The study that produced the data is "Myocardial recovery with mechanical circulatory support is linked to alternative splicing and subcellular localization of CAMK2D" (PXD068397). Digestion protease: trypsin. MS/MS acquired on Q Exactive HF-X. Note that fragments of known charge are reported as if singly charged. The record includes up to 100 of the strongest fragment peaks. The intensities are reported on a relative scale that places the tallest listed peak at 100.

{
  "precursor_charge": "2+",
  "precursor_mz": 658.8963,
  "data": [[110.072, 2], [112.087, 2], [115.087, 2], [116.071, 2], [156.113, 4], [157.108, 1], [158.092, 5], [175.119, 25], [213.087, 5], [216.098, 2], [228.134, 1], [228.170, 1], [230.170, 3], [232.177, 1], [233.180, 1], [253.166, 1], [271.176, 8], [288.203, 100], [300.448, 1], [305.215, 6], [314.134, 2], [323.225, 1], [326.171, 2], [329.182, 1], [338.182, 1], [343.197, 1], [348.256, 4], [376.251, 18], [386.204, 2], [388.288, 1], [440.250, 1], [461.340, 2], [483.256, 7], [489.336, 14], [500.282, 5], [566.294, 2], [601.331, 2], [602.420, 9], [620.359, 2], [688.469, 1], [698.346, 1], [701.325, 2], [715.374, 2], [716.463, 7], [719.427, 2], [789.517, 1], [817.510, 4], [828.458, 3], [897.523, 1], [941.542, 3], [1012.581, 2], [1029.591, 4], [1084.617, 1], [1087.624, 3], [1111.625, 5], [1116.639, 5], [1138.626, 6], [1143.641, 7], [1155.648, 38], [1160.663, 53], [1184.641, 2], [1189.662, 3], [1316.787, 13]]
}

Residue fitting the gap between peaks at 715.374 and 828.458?
Taking the difference yields 113.084, in agreement with leucine or isoleucine (L/I), residue mass 113.084.

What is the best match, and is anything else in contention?
(tmtpro)-AILNTPDLR
Confidence in the match: 0.99

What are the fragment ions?
175.12 = y1 | 288.20 = y2 | 500.28 = y4 | 601.33 = y5 | 715.37 = y6 | 828.46 = y7 | 941.54 = y8 | 376.25 = b1 | 489.34 = b2 | 602.42 = b3 | 716.46 = b4 | 817.51 = b5 | 1029.59 = b7 | 157.11 = y1-18 | 158.09 = y1-17 | 271.18 = y2-17 | 386.20 = y3-17 | 483.26 = y4-17 | 698.35 = y6-17 | 348.26 = a1 | 461.34 = a2 | 688.47 = a4 | 789.52 = a5 | 1316.79 = precursor | 213.09 = internal PD | 216.10 = internal NT | 228.13 = internal LN | 314.13 = internal TPD | 326.17 = internal PDL | 329.18 = internal LNT | 112.09 = immonium R-17 | 305.22 = intact tag

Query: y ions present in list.
y1, y2, y4, y5, y6, y7 and y8.